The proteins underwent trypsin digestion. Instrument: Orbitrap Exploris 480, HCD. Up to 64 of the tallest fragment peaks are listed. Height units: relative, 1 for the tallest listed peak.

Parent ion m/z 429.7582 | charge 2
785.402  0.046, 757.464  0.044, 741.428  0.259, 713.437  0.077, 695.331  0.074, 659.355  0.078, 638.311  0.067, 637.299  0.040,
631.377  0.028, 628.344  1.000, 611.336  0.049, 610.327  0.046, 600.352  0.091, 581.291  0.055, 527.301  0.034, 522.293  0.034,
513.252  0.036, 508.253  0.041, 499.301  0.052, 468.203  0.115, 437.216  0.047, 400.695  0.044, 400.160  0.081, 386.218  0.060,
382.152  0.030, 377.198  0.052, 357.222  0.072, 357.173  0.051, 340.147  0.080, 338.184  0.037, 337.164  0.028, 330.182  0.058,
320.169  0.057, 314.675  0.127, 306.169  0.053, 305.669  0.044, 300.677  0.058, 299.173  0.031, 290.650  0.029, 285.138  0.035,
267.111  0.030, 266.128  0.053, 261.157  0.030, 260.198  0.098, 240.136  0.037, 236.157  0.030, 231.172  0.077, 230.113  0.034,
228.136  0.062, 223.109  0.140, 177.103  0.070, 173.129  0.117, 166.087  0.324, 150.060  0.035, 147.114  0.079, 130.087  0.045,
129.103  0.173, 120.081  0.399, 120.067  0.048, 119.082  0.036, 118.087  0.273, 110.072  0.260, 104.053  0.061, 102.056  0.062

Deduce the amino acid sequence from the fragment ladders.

In neutral form, the 2+ precursor at m/z 429.7582 has a mass of 857.502 Da.

The y-ion series, read from the C-terminus, with a start of 19.018 (water plus a proton):
y1 118.087: +99.069 = V
y2 231.172: +113.085 = L/I
y(n) 757.464: +526.292 = a gap, not read here
Difference between MH+ and the last y ion: 101.05 = T

b ladder (N-terminus first), start = proton (1.007):
b2 230.113: +229.106 = a gap consistent with Q + T
b3 386.218: +156.105 = R
b4 499.301: +113.083 = L/I
b5 628.344: +129.043 = E
b6 741.428: +113.084 = L/I
From the final b ion to the whole peptide (MH+ minus water): 99.07 = V

b 230.113 plus y 757.464 differs from the neutral mass plus two protons by 128.06 = Q

For the matched peptide, TQRLEIV, the calculated mass is 857.497 Da. Caveat: nothing in these steps tells L from I.

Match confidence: 98%
Fragment annotation: 118.087 (y1), 231.172 (y2), 757.464 (y6), 230.113 (b2), 386.218 (b3), 499.301 (b4), 628.344 (b5), 314.675 (b5^2), 741.428 (b6), 610.327 (b5-18), 305.669 (b5-18^2), 600.352 (a5), 713.437 (a6), 102.056 (Imm-E)